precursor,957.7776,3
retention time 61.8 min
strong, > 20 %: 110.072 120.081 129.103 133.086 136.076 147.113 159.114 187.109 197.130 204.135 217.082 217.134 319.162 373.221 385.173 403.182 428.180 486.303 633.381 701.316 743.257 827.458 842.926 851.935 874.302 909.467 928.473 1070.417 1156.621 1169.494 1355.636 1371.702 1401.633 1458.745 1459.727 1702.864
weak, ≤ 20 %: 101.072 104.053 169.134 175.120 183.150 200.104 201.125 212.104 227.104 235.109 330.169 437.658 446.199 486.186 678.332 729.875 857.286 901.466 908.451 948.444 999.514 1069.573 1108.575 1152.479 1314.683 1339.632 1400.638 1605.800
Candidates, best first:
* IC(mmts)HDNNMPVVPFSGGTSLEGHFLPTR, probability 90%
PTMs: methylthio (MMTS) blocking on C2
Elemental formula: C125H191N35O37S3
Theoretical neutral mass: 2870.3302 Da
Precursor mass error: -6.7 ppm
Explained intensity: 59%
Backbone bonds with an ion: 16 of 25
Protein: D-lactate dehydrogenase [cytochrome] 1, mitochondrial (DLD1, P32891)
Measured neutral mass: 2870.311 Da
Explained peaks:
M immonium: 104.053
H immonium: 110.072
F immonium: 120.081
int(PV-28): 169.134
y1: 175.120
int(PV): 197.130
int(SL): 201.125
int(FS): 235.109
int(SLE): 330.169
y3: 373.221
b7^2: 437.658
b8^2: 486.186
y4: 486.303
y5: 633.381
y14^2: 729.875
b6: 743.257
y7: 827.458
y16-18^2: 842.926
y16^2: 851.935
b7-17: 857.286
b7: 874.302
y17^2: 901.466
y19^2: 999.514
y9: 1069.573
b9: 1070.417
b10-17: 1152.479
y10: 1156.621
b10: 1169.494
y12: 1314.683
y13: 1371.702
y14: 1458.745
y15: 1605.800
y16: 1702.864

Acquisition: The analysed material came from Saccharomyces cerevisiae. Sample conditions: material: mitochondria; method: Orbitrap Exploris 480, DDA positive mode. Enzyme used for proteolysis: trypsin.